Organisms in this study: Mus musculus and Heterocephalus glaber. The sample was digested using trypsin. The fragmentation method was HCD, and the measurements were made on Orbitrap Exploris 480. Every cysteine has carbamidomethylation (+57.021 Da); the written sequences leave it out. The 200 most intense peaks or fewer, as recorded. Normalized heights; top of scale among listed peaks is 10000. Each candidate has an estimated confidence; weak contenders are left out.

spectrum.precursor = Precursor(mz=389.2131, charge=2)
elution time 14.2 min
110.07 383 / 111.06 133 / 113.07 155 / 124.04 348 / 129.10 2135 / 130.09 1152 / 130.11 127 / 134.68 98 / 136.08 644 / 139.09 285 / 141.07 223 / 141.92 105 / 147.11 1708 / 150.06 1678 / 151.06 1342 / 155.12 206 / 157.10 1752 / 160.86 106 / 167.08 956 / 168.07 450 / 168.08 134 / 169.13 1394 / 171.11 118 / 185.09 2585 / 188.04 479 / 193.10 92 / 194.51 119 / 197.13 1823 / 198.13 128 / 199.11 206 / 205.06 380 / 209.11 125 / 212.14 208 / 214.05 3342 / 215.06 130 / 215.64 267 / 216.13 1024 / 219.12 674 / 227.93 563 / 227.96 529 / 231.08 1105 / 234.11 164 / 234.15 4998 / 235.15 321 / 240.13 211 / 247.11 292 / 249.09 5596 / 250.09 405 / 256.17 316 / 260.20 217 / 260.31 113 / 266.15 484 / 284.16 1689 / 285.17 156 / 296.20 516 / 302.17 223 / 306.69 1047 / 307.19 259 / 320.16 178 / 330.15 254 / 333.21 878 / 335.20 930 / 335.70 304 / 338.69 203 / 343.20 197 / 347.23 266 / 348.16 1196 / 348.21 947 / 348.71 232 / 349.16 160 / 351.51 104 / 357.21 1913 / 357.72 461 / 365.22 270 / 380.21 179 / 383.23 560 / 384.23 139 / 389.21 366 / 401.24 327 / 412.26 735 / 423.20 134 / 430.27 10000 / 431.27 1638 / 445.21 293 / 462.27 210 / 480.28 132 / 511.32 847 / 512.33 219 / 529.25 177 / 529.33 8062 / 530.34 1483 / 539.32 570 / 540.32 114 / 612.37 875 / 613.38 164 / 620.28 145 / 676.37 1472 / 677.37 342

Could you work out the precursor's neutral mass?
Neutral mass = 2 × (m/z − 1.00728) = 776.412 Da.

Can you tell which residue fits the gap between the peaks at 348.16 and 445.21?
The separation is 97.05, consistent with proline (P) at residue mass 97.05.

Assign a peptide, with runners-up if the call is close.
TM[Oxidation]VPVSK
Probability correct: 99%

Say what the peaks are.
ion	m/z
y1	147.11
y2	234.15
y3	333.21
y4	430.27
y4²⁺	215.64
y5	529.33
y6	676.37
y6²⁺	338.69
b2	249.09
b3	348.16
b4	445.21
y1-H2O	129.10
y1-NH3	130.09
y2-H2O	216.13
y4-H2O	412.26
y5-H2O	511.32
y5-H2O²⁺	256.17
y6-CH4SO	612.37
y6-CH4SO²⁺	306.69
b2-CH4SO	185.09
b2-H2O	231.08
b3-CH4SO	284.16
b3-H2O	330.15
b5-CH4SO	480.28
a3	320.16
precursor-CH4SO²⁺	357.21
precursor-H2O²⁺	380.21
precursor²⁺	389.21
int(VP-CO)	169.13
int(VP)	197.13
int(M[Oxidation]V-CO)	219.12
int(M[Oxidation]V)	247.11
int(VPV)	296.20
int(VPVS)	383.23
y1-H2O M+1	130.11
y2 M+1	235.15
b2 M+1	250.09
b3-CH4SO M+1	285.17
y6-CH4SO²⁺ M+1	307.19
b3 M+1	349.16
precursor-CH4SO²⁺ M+1	357.72
int(VPVS) M+1	384.23
y4 M+1	431.27
y5-H2O M+1	512.33
y5 M+1	530.34
y6-CH4SO M+1	613.38
y6 M+1	677.37